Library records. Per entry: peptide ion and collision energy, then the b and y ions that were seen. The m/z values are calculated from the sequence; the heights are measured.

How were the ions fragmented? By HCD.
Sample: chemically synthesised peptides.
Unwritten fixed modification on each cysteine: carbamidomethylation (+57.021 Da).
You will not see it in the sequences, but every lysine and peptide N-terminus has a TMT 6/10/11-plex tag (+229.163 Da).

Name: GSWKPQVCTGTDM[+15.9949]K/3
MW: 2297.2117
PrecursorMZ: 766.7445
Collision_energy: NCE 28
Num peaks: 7
459.284 100 b4++
523.311 50 y2
571.840 50 b6++
621.374 75 b7++
701.389 50 b8++
751.913 50 b9++
888.461 100 b12++

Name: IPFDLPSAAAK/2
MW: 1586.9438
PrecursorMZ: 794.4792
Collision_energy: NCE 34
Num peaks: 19
343.254 100 b1
376.276 13 y1
387.240 2 y6++
440.307 2 b2
447.313 10 y2
518.350 9 y3
587.375 2 b3
589.387 4 y4
623.356 5 y10++
676.419 4 y5
702.402 26 b4
773.472 44 y6
815.486 9 b5
886.556 20 y7
1001.583 3 y8
1141.646 1 b9
1148.651 1 y9
1212.683 1 b10
1245.704 37 y10

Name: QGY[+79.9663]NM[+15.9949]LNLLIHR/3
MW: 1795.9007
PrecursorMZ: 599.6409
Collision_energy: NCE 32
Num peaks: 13
175.119 79 y1
269.677 11 y4++
312.178 44 y2
358.229 10 b1
383.240 20 y6++
425.262 56 y3
439.782 15 y7++
538.346 90 y4
651.430 62 y5
765.473 100 y6
772.323 79 b4
878.557 28 y7
919.358 48 b5

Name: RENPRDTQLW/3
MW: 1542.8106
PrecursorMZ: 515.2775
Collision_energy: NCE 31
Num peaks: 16
193.639 1 b1++
205.097 48 y1
258.161 3 b2++
315.182 4 b3++
318.181 13 y2
386.271 1 b1
441.759 6 b5++
499.272 46 b6++
547.287 2 y4
549.796 18 b7++
613.826 100 b8++
629.357 2 b3
670.368 67 b9++
818.416 2 y6
915.468 4 y7
1029.511 3 y8

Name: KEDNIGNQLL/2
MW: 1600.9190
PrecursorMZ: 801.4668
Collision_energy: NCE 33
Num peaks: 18
132.102 2 y1
245.186 2 y2
373.245 1 y3
529.816 10 b5++
558.327 7 b6++
587.428 2 b1
615.348 28 b7++
657.393 4 y6
679.377 100 b8++
716.471 1 b2
735.919 39 b9++
771.436 1 y7
831.498 7 b3
945.541 3 b4
1058.625 3 b5
1115.646 2 b6
1229.689 4 b7
1357.748 1 b8

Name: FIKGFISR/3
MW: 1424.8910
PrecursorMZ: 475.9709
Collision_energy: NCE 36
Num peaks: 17
175.119 59 y1
262.151 7 y2
375.235 4 y3
377.239 21 b1
424.294 13 b3++
452.805 43 b4++
468.795 17 y6++
490.323 14 b2
522.303 3 y4
525.337 29 y7++
526.339 100 b5++
579.325 16 y5
582.881 40 b6++
626.397 44 b7++
936.583 2 y6
1049.667 2 y7
1051.670 2 b5

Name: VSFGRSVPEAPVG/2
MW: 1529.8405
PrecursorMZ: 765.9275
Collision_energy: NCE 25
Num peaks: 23
175.108 3 y2
272.160 86 y3
329.239 36 b1
343.198 18 y4
416.271 6 b2
432.250 4 b6++
481.785 17 b7++
530.311 5 b8++
563.339 5 b3
569.293 40 y6
594.832 76 b9++
630.351 77 b10++
668.361 6 y7
678.877 34 b11++
728.411 100 b12++
776.462 4 b5
863.494 5 b6
962.562 30 b7
968.516 4 y10
1115.584 3 y11
1188.657 13 b9
1202.616 26 y12
1259.695 40 b10